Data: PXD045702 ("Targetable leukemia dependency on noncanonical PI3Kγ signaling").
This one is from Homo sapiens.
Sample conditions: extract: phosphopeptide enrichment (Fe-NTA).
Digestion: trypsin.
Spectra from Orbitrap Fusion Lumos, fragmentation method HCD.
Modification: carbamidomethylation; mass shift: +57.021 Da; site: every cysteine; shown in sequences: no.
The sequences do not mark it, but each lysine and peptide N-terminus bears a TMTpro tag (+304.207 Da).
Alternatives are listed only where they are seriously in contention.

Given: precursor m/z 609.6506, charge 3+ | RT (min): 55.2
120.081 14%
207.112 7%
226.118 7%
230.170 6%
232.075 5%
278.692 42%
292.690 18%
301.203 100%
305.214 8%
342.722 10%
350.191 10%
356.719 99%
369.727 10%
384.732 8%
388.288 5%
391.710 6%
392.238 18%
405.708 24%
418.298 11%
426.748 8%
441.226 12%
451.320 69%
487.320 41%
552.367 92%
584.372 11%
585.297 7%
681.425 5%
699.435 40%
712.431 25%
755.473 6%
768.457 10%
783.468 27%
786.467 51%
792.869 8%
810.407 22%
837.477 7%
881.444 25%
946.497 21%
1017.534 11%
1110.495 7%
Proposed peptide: LS[Phospho]PQACSFTK (very strong, 99%)
Modifications: phosphorylation on S2; Theoretical neutral mass: 1825.9295 Da; Precursor error: +0.3 ppm; Matched intensity: 57%; From protein: Zinc finger protein 318 (ZNF318, Q5VUA4); Observed mass: 1825.930 Da; Order taken from the database: P3-Q4
Assigned peaks: immonium F 120.081, int PQ 226.118, int AC 232.075, tag ion 305.214, y4-H2O++ 384.732, b1 418.298, y1 451.320, b2-H3PO4 487.320, y2 552.367, b3-H3PO4 584.372, b2 585.297, y3-H2O 681.425, y3 699.435, b4-H3PO4 712.431, y4-H2O 768.457, b5-H3PO4 783.468, y4 786.467, b4 810.407, b5 881.444, y5 946.497, y6 1017.534, b7-H2O 1110.495